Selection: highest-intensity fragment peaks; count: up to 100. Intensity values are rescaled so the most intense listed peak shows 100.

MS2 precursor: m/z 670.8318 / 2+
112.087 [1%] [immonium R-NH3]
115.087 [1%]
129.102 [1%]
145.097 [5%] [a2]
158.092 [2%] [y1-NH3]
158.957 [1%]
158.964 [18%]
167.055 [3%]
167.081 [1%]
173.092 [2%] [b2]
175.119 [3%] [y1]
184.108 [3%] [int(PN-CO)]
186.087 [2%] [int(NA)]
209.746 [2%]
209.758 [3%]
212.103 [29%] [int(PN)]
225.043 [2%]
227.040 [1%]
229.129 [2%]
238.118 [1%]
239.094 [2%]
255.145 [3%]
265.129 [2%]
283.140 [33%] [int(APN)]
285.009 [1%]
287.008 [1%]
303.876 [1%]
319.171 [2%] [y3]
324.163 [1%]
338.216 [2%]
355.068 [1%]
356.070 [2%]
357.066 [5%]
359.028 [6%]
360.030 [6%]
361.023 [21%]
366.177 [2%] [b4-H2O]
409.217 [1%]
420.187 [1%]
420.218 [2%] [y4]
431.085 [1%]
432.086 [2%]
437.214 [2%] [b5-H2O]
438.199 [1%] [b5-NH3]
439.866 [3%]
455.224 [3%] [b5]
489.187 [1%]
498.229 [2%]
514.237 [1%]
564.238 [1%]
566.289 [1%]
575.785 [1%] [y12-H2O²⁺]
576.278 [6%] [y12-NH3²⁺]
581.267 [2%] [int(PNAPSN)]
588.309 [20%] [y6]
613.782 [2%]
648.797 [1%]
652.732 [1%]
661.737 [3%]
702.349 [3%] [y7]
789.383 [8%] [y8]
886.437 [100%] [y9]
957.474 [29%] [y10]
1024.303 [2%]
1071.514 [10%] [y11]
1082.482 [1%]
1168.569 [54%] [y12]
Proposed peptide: TAPNAPSNPATGSR
ID confidence: firm, 99%
Mods: none
Mass error: +0.7 ppm
Intensity explained: 74%
Cleavages seen: 10 of 13
Protein's organism: Candidatus Nitrosocaldus
Observed mass: 1339.649 Da

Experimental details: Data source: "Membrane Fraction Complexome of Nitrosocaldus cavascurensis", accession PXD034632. Biological source: Candidatus Nitrosocaldus cavascurensis. The sample: material: cell membrane fraction; medium: freshwater medium with 1 mM ammonium chloride and 1 mM pyruvate; setting: bioreactor batch culture at 68 °C, pH 7.0; extract: n-dodecyl-beta-D-maltoside solubilized membrane proteins, blue-native PAGE gel bands. Cleavage enzyme: trypsin. Analysis was carried out on Q Exactive HF. Charge deconvolution was applied to those fragments whose charge was readable.